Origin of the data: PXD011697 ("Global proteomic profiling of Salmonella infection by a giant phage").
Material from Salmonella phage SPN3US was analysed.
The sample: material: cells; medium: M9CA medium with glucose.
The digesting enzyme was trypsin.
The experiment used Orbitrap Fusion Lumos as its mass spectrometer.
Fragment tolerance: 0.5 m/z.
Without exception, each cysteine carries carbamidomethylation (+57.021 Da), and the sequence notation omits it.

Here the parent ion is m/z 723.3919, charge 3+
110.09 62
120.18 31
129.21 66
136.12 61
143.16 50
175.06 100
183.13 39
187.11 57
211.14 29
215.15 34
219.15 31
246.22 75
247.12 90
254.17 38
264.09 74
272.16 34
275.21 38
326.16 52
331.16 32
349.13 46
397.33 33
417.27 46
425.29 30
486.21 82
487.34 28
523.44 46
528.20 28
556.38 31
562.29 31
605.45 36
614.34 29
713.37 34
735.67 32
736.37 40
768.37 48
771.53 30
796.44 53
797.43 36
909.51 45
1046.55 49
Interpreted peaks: 175.06 [y1], 486.21 [y4], 614.34 [y5], 713.37 [y6], 605.45 [y10^2], 768.37 [y13^2], 349.13 [b3], 264.09 [a2], 110.09 [immonium H], 136.12 [immonium Y], 487.34 [y4+i]
Assignment: QYGITAPIDVHLM(ox)VKPVDR (90%)
Modifications: oxidation on M13; Formula: C97H158N26O28S; Calculated monoisotopic mass: 2167.1460 Da; Explained intensity: 33%; Backbone bonds with an ion: 7 of 18; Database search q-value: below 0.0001; Neutral mass: 2167.154 Da; Order not fixed by the main ion series: Q1-G3, I4-A6, P7-D9, V10-M13, P16-D18